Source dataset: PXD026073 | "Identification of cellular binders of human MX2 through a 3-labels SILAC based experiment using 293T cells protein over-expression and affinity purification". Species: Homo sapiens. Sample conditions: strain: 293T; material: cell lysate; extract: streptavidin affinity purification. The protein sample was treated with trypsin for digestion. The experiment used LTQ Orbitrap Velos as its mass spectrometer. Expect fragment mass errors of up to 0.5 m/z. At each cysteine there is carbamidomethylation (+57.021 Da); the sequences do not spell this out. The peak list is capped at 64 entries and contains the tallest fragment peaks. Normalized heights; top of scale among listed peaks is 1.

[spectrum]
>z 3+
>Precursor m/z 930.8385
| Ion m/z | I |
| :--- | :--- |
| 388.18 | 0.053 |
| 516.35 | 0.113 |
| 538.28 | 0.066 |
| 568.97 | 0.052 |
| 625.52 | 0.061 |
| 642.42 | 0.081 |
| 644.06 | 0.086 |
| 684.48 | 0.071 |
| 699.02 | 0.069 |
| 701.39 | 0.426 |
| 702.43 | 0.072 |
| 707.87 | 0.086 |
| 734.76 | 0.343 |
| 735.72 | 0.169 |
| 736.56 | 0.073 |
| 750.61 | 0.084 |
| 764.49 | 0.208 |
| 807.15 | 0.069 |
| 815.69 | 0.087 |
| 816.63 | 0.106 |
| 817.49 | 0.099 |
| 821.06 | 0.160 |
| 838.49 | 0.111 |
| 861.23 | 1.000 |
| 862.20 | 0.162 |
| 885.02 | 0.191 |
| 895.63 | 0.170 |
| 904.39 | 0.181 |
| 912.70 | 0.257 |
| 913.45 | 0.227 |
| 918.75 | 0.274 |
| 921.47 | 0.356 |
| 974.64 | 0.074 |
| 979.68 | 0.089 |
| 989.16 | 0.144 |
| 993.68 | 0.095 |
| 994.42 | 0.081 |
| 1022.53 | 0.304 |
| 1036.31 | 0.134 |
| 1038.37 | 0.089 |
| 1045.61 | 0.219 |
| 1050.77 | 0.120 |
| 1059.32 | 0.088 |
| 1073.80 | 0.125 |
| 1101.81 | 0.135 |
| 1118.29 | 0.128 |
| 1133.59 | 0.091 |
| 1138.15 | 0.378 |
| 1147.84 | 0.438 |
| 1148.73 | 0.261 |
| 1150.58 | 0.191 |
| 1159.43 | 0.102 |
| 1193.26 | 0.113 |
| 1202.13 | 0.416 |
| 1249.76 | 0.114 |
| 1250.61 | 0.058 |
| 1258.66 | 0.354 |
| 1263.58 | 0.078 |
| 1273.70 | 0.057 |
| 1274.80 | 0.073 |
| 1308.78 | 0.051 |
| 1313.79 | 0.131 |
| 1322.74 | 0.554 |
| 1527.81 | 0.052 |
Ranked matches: no confident match
Neutral mass: 2789.494 Da